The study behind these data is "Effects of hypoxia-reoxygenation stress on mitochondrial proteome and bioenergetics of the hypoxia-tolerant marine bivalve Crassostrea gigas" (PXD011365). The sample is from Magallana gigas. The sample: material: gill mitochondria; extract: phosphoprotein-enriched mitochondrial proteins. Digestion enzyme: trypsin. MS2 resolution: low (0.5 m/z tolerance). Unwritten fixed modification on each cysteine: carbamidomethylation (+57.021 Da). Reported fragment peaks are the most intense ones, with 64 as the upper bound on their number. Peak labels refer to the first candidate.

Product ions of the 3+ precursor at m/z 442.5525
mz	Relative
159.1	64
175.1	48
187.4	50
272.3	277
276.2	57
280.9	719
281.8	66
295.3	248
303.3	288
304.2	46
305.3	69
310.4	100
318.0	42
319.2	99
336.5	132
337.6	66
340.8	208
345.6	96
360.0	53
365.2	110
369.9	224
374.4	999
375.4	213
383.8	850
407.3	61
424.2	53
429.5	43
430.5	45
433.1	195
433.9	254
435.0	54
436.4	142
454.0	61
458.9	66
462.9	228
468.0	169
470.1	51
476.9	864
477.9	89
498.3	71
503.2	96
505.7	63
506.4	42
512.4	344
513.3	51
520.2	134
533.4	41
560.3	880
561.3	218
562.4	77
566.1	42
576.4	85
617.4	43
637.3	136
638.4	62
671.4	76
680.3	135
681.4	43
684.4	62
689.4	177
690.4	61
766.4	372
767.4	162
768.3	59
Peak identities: 175.1 [y1 +R], 303.3 [y2 +Q], 374.4 [y3 +A], 560.3 [y4 +W], 280.9 [y4++], 689.4 [y5 +E], 345.6 [y5++], 506.4 [b5], 637.3 [b6 +M], 319.2 [b6++], 766.4 [b7 +E], 383.8 [b7++], 476.9 [b8++ +W], 512.4 [b9++ +A], 576.4 [b10++ +Q], 671.4 [y5-H2O], 468.0 [b8-H2O++], 310.4 [b6-H2O++ or a3], 159.1 [imm W], 375.4 [y3 M+1], 561.3 [y4 M+1], 638.4 [b6 M+1], 690.4 [y5 M+1], 767.4 [b7 M+1]
Candidate: SLHAPMEWAQR
ID confidence: 0.80
Could also be: ALHAPM[Oxidation]EWAQR (confidence 0.15)
Neutral mass: 1324.636 Da